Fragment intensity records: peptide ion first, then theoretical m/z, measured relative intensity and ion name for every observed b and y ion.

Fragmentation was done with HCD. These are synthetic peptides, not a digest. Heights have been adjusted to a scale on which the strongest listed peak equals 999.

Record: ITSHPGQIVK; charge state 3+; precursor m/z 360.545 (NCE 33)
    (147.113 339) <y1>
    (215.139 34) <b2>
    (220.119 73) <b4 2+>
    (244.166 4) <y4 2+>
    (246.181 170) <y2>
    (321.203 71) <y6 2+>
    (359.265 92) <y3>
    (361.185 12) <b7 2+>
    (389.732 176) <y7 2+>
    (433.248 42) <y8 2+>
    (439.230 21) <b4>
    (483.772 58) <y9 2+>
    (544.345 156) <y5>
    (593.304 7) <b6>
    (641.398 999) <y6>
    (721.363 190) <b7>
    (778.457 39) <y7>
    (865.489 5) <y8>

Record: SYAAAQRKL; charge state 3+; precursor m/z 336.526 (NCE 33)
    (132.102 38) <y1>
    (251.103 83) <b2>
    (260.197 55) <y2>
    (272.682 26) <y4 2+>
    (308.200 291) <y5 2+>
    (322.140 17) <b3>
    (343.719 350) <y6 2+>
    (379.238 124) <y7 2+>
    (416.298 159) <y3>
    (544.357 444) <y4>
    (615.394 999) <y5>
    (686.431 505) <y6>
    (757.468 151) <y7>

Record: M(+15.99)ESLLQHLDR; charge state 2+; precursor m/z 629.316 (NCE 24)
    (175.119 534) <y1>
    (277.085 813) <b2>
    (290.146 338) <y2>
    (364.117 412) <b3>
    (403.230 396) <y3>
    (477.201 200) <b4>
    (491.277 612) <y8 2+>
    (540.289 931) <y4>
    (590.285 196) <b5>
    (668.347 908) <y5>
    (781.432 999) <y6>
    (855.403 221) <b7>
    (894.516 500) <y7>
    (968.487 242) <b8>
    (981.548 901) <y8>
    (1083.514 238) <b9>
    (1110.590 189) <y9>

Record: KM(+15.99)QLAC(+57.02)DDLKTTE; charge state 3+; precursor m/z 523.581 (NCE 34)
    (148.060 999) <y1>
    (202.602 22) <b3 2+>
    (249.108 156) <y2>
    (259.144 31) <b4 2+>
    (276.138 81) <b2>
    (294.662 59) <b5 2+>
    (296.171 27) <y5 2+>
    (350.156 59) <y3>
    (404.196 392) <b3>
    (478.251 253) <y4>
    (491.213 20) <y8 2+>
    (517.280 361) <b4>
    (588.317 255) <b5>
    (591.335 137) <y5>
    (706.362 69) <y6>
    (748.348 15) <b6>
    (821.389 92) <y7>
    (978.402 12) <b8>
    (981.419 40) <y8>

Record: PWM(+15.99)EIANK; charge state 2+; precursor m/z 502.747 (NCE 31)
    (147.113 643) <y1>
    (261.156 851) <y2>
    (284.139 769) <b2>
    (332.193 818) <y3>
    (431.175 335) <b3>
    (445.277 482) <y4>
    (454.221 241) <y7 2+>
    (560.217 633) <b4>
    (574.320 652) <y5>
    (673.301 351) <b5>
    (721.355 875) <y6>
    (744.339 248) <b6>
    (858.381 56) <b7>
    (907.434 999) <y7>